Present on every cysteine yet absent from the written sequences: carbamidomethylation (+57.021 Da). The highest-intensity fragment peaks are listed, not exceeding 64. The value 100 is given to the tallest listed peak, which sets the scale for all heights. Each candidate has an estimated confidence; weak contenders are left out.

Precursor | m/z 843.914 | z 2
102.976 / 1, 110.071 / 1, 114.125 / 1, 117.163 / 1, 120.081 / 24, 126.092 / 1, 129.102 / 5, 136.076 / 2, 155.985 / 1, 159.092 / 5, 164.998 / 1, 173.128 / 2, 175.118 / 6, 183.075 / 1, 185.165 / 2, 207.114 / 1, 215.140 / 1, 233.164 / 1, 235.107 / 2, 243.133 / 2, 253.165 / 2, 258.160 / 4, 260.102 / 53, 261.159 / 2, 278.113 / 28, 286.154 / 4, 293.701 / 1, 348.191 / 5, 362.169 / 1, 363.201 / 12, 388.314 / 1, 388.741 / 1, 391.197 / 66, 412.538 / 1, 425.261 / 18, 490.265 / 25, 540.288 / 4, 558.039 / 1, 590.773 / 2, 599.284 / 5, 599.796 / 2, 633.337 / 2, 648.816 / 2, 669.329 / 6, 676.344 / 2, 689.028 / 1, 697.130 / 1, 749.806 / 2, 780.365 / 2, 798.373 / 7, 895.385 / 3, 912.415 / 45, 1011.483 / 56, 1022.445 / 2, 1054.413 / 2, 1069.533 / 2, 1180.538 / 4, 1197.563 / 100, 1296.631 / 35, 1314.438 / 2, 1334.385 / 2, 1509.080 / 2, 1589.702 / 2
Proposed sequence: (+43.01)-SFLVWVNEEDHLR
Confidence: 90%
Could also be: -
Mods: carbamylation on the N-terminus
Molecular formula: C76H111N21O23
Backbone bonds with an ion: 10 of 12
Protein: Creatine kinase M-type (Ckm, P07310)
Protein positions: 224-236
Organism: Mus musculus
Precursor neutral mass: 1685.813 Da
Order not shown by the fragments: S1-F2, H11-L12
What each peak is:
m/z 175.118: y1
m/z 425.261: y3
m/z 540.288: y4
m/z 669.329: y5
m/z 798.373: y6
m/z 912.415: y7
m/z 1011.483: y8
m/z 1197.563: y9
m/z 599.284: y9^2
m/z 1296.631: y10
m/z 648.816: y10^2
m/z 278.113: b2
m/z 391.197: b3
m/z 490.265: b4
m/z 676.344: b5
m/z 780.365: y6-H2O
m/z 895.385: y7-NH3
m/z 1180.538: y9-NH3
m/z 590.773: y9-NH3^2
m/z 260.102: b2-H2O
m/z 363.201: a3
m/z 233.164: FL-CO internal
m/z 258.160: VW-CO internal
m/z 261.159: FL internal
m/z 286.154: VW internal
m/z 110.071: imm. H
m/z 120.081: imm. F
m/z 159.092: imm. W

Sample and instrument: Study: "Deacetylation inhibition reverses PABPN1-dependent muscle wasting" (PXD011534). Organism of origin: Mus musculus. The sample: genotype: PABPN1 knockdown (shRNA); extract: acetyl-lysine peptide enrichment. Digestion protease: trypsin. The measurements were made on Q Exactive.